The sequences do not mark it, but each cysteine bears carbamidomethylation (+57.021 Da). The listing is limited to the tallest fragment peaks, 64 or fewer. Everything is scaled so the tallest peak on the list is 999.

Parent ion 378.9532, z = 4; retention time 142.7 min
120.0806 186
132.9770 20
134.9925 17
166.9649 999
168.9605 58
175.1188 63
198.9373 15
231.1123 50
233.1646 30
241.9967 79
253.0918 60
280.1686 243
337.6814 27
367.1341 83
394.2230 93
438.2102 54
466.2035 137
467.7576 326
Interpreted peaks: 175.12 (y1), 280.17 (y4 2+), 337.68 (y5 2+), 394.22 (y6 2+), 467.76 (y7 2+), 253.09 (b2), 367.13 (b4), 466.20 (b5), 438.21 (a5), 120.08 (immonium F)
Assignment: DHGGVIFLDIRDR
How sure: near certain
Modified residues: none; Chemical formula: C66H105N21O20; Theoretical neutral mass: 1511.7845 Da; Precursor mass error: -0.5 ppm; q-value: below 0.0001; Precursor neutral mass: 1511.784 Da; Order taken from the database: D1-H2, I10-D12

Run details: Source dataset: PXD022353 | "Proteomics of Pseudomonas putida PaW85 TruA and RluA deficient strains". The sample comes from Pseudomonas putida KT2440. Recorded for this sample: strain: PaW85 (KT2440 isogenic); material: whole cells; genotype: truA deletion; medium: M9 glucose + casamino acids; time: mid-log phase. Peptides were generated by digestion with trypsin. The peptides were measured on LTQ Orbitrap XL.